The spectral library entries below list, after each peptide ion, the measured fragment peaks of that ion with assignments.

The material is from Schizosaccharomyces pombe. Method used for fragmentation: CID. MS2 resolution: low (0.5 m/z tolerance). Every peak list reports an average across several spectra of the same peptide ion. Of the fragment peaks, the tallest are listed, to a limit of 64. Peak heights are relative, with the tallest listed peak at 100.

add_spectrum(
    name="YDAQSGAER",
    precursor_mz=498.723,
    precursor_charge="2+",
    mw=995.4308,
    mz_values=[175.20, 200.20, 233.10, 251.10, 279.10, 280.10, 304.20, 315.10, 342.30, 349.30, 350.10, 351.10, 352.30, 359.80, 367.30, 375.30, 406.90, 412.60, 418.90, 430.20, 432.20, 433.10, 436.30, 449.20, 450.20, 453.60, 454.60, 459.50, 460.20, 461.20, 462.10, 463.30, 464.00, 467.30, 471.90, 472.50, 475.00, 476.10, 478.20, 479.00, 480.40, 481.30, 482.30, 483.70, 486.30, 489.60, 490.80, 519.20, 520.30, 547.20, 548.10, 565.20, 630.30, 646.10, 647.20, 648.30, 693.10, 700.30, 701.40, 718.30, 719.30, 738.40, 833.30, 843.30],
    intensity_values=[5, 3, 11, 9, 34, 3, 5, 3, 3, 3, 12, 7, 3, 5, 3, 5, 3, 2, 3, 3, 31, 3, 2, 3, 2, 3, 2, 7, 11, 5, 8, 5, 2, 3, 4, 3, 3, 5, 19, 8, 28, 29, 8, 2, 3, 100, 16, 69, 9, 4, 3, 7, 5, 3, 24, 4, 2, 3, 3, 67, 12, 2, 7, 2],
    label=["y1+", "", "", "a2+", "b2+", "", "y2+", "", "", "", "b3+", "", "", "", "", "y3+", "", "", "", "", "y4+", "y4+ M+1", "", "", "", "", "", "", "b4-H2O+", "", "", "", "", "", "", "", "", "", "b4+", "", "", "", "", "", "", "precursor-H2O++", "", "y5+", "y5+ M+1", "b5-H2O+", "", "b5+", "y6-NH3+", "", "y6+", "y6+ M+1", "", "y7-H2O+", "", "y7+", "y7+ M+1", "", "y8+", ""]
)
Confidence in the match: secure

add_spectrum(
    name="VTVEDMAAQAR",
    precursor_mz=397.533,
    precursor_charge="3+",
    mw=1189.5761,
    mz_values=[158.10, 186.00, 188.20, 201.20, 214.50, 223.30, 232.30, 244.20, 246.20, 258.80, 284.30, 288.30, 295.30, 300.10, 309.20, 319.20, 321.20, 323.10, 324.10, 329.20, 331.00, 332.00, 337.20, 338.30, 340.40, 356.40, 357.30, 359.60, 361.40, 362.10, 364.90, 366.00, 369.60, 370.40, 371.30, 374.20, 375.40, 409.50, 419.40, 445.30, 446.30, 452.80, 473.40, 475.30, 481.10, 487.10, 495.90, 505.90, 508.30, 516.20, 517.30, 529.90, 539.20, 544.20, 545.40, 546.40, 546.80, 564.40, 657.40, 675.30, 676.30, 728.40, 746.30, 747.50],
    intensity_values=[7, 6, 7, 5, 6, 17, 9, 11, 15, 22, 4, 20, 9, 4, 6, 5, 18, 5, 5, 13, 4, 7, 4, 14, 4, 5, 8, 5, 5, 6, 11, 6, 11, 5, 5, 63, 5, 14, 15, 100, 16, 7, 8, 17, 5, 5, 28, 7, 31, 40, 9, 5, 6, 35, 8, 8, 5, 10, 13, 74, 15, 10, 31, 8],
    label=["y1-NH3+", "", "", "b2+", "", "y4++", "", "", "y2+", "y5++", "", "", "", "b3+", "", "", "", "", "", "b6-H2O++", "", "", "", "b6++", "", "", "", "", "", "", "b7-H2O++", "", "", "", "", "y3+", "y3+ M+1", "b8++", "", "y4+", "", "", "", "", "", "", "y9++", "", "", "y5+", "y5+ M+1", "", "", "b5+", "", "y10++", "", "", "", "b6+", "b6+ M+1", "", "b7+", ""]
)
Confidence in the match: secure

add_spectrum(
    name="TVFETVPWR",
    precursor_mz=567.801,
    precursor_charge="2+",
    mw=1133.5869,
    mz_values=[173.10, 201.10, 277.20, 416.20, 432.10, 449.10, 452.30, 458.30, 459.40, 467.80, 477.20, 495.40, 496.50, 509.20, 515.10, 517.20, 526.40, 527.50, 530.30, 531.00, 532.20, 536.60, 537.40, 538.10, 539.40, 540.40, 541.70, 542.30, 543.50, 544.50, 545.30, 546.50, 547.50, 549.10, 550.10, 551.20, 551.80, 552.40, 553.70, 554.60, 555.60, 557.50, 558.80, 559.40, 634.40, 641.20, 658.30, 659.30, 660.30, 666.40, 677.30, 701.80, 712.70, 722.10, 725.70, 735.50, 743.70, 744.90, 787.50, 794.10, 805.30, 916.40, 934.50, 935.50],
    intensity_values=[9, 11, 6, 5, 4, 4, 5, 87, 16, 39, 12, 4, 6, 4, 4, 4, 4, 5, 7, 9, 15, 4, 5, 5, 8, 5, 7, 7, 4, 4, 11, 11, 5, 14, 13, 4, 6, 12, 10, 9, 13, 35, 63, 10, 5, 13, 33, 27, 4, 6, 24, 4, 4, 6, 5, 4, 17, 12, 15, 4, 9, 7, 100, 14],
    label=["a2+", "b2+", "", "", "", "", "", "y3+", "y3+ M+1", "y7++", "b4+", "", "", "", "", "", "", "", "", "", "", "", "", "", "", "", "", "", "", "", "", "", "", "", "", "", "", "", "", "", "", "y4+", "precursor-H2O++", "", "", "", "y5+", "", "", "", "b6+", "", "", "", "", "", "", "", "y6+", "", "", "y7-H2O+", "y7+", "y7+ M+1"]
)
Confidence in the match: secure

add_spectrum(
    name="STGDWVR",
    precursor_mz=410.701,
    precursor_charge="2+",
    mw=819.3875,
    mz_values=[143.10, 161.00, 173.10, 175.10, 189.10, 199.00, 274.20, 295.20, 343.10, 359.30, 361.10, 362.30, 363.20, 364.60, 365.40, 367.30, 370.30, 372.10, 375.20, 377.90, 379.50, 380.90, 382.90, 384.20, 386.90, 388.50, 392.20, 393.10, 397.30, 398.30, 399.10, 401.70, 404.00, 404.90, 460.30, 461.40, 470.20, 474.30, 475.50, 476.40, 486.50, 488.70, 491.10, 492.20, 500.60, 501.50, 517.40, 525.40, 548.60, 549.50, 558.00, 559.10, 561.30, 575.30, 587.30, 590.30, 607.20, 619.40, 622.40, 632.30, 633.40, 646.20, 674.20, 743.30],
    intensity_values=[3, 3, 2, 4, 10, 2, 3, 2, 2, 2, 6, 3, 3, 2, 2, 2, 2, 2, 3, 2, 6, 2, 2, 3, 3, 4, 6, 4, 2, 4, 2, 100, 9, 2, 8, 2, 2, 4, 6, 2, 3, 3, 3, 2, 4, 2, 2, 2, 3, 2, 9, 5, 4, 4, 2, 2, 2, 4, 6, 50, 6, 2, 2, 3],
    label=["", "a2+", "", "y1+", "b2+", "", "y2+", "", "b4-H2O+", "", "b4+", "", "", "", "", "", "", "", "", "", "", "", "", "", "", "", "", "", "", "", "", "precursor-H2O++", "", "", "y3+", "y3+ M+1", "", "", "", "", "", "", "", "", "", "", "", "", "", "", "", "", "", "y4+", "", "", "", "", "", "y5+", "y5+ M+1", "b6+", "", ""]
)
Confidence in the match: secure